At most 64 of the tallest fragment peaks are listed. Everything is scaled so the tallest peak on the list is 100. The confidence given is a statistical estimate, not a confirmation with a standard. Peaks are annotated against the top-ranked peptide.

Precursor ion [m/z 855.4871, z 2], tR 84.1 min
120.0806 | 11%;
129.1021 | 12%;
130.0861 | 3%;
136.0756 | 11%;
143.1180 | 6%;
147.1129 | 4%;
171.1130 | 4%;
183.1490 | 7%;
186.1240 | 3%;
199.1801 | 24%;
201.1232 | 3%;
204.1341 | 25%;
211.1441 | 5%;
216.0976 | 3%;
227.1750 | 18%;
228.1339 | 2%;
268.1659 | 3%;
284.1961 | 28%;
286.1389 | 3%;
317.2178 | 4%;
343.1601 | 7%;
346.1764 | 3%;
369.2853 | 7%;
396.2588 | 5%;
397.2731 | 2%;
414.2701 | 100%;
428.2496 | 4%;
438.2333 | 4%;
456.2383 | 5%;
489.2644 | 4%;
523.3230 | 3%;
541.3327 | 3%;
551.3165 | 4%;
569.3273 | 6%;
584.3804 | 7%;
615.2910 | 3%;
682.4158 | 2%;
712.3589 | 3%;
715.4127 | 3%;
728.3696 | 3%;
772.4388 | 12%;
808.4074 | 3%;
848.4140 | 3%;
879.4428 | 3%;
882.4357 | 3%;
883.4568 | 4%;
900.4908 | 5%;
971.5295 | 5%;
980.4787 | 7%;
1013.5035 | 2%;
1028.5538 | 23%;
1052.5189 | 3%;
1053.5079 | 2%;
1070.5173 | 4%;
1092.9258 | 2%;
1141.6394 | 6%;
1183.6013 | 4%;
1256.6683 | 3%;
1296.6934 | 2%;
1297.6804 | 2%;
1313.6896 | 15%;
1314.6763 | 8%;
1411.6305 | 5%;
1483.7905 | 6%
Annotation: y1 +K (147.1129) | y2 +G (204.1341) | y3 +I (317.2178) | y4 +P (414.2701) | y6 +GI (584.3804) | y7 +M (715.4127) | y8 +G (772.4388) | y9 +Q (900.4908) | y10 +A (971.5295) | y11 +G (1028.5538) | y12 +L (1141.6394) | y13 +D (1256.6683) | y14 +G (1313.6896) | y16 +GL (1483.7905) | b2 +IL (227.1750) | b3 +G (284.1961) | b6 +LGD (569.3273) | b7 +L (682.4158) | b13 (1183.6013) | b14 +I (1296.6934) | y1-H2O (129.1021) | y1-NH3 (130.0861) | y2-H2O (186.1240) | y4-H2O (396.2588) | y9-NH3 (883.4568) | b6-H2O (551.3165) | a2 (199.1801) | a6 (541.3327) | int LG-CO (143.1180) | int LG (171.1130) | int IP-CO (183.1490) | int IP (211.1441) | int GLG (228.1339) | int GIP (268.1659) | int LGD (286.1389) | int GLGD (343.1601)
Proposed sequence: ILGLGDLGAQGMGIPIGK
Confidence: confident
Mods: none
Formula: C76H132N20O22S
Calculated monoisotopic mass: 1708.9546 Da
Precursor mass error: +3.0 ppm
Matched intensity: 76%
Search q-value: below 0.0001
Stretches of unproven order: none

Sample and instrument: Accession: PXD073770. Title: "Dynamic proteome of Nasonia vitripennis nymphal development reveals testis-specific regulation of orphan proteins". The sample derives from Nasonia vitripennis. Proteins were subjected to digestion with trypsin. Instrument: Q Exactive HF.